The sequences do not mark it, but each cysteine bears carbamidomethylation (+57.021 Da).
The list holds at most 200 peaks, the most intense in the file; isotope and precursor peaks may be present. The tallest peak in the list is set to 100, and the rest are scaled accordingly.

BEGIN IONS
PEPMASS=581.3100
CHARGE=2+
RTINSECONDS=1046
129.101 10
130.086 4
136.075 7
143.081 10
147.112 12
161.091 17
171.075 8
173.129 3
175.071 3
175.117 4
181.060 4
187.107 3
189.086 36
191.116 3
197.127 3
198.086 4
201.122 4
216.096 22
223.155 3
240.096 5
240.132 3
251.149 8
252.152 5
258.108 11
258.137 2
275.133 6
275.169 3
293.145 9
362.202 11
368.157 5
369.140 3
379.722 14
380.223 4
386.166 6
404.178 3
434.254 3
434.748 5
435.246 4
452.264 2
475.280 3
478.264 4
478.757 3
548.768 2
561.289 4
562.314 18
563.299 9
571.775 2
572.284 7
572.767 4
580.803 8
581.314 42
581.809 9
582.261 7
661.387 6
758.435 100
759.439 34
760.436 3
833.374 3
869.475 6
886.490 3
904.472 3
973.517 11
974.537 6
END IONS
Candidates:
- STSQPVSLSQK 99%
Modifications: none; Theoretical neutral mass: 1160.6037 Da; Error: +1.5 ppm; Explained intensity: 66%; Bonds covered: 9 of 10; Organism: Caenorhabditis elegans; Precursor neutral mass: 1160.605 Da
Annotation: 758.435 (y7); 189.086 (b2); 759.439 (y7 isotope); 216.096 (SQ internal); 562.314 (y5); 161.091 (a2); 379.722 (y7²⁺); 147.112 (y1); 973.517 (y9); 362.202 (y3); 258.108 (b3-H2O); 129.101 (y1-H2O); 171.075 (b2-H2O); 661.387 (y6); 869.475 (y8-NH3); 386.166 (b4-H2O); 434.748 (y8-H2O²⁺); 198.086 (SQ-H2O internal); 435.246 (y8-H2O²⁺ isotope); 201.122 (SL internal); 478.264 (y9-H2O²⁺); 130.086 (y1-NH3); 380.223 (y7²⁺ isotope); 760.436 (y7 2nd isotope); 197.127 (PV internal); 404.178 (b4); 275.169 (y2); 475.280 (y4); 886.490 (y8); 478.757 (y9-NH3²⁺); 187.107 (VS internal)

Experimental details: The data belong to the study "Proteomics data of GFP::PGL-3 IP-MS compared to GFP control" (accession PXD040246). In terms of species, the sample is from Caenorhabditis elegans. Conditions of this sample: material: embryos; treatment: heat stress (26 °C); extract: GFP-Trap immunoprecipitation. Protease used: trypsin. Precursors were fragmented using HCD; instrument: Orbitrap Exploris 480.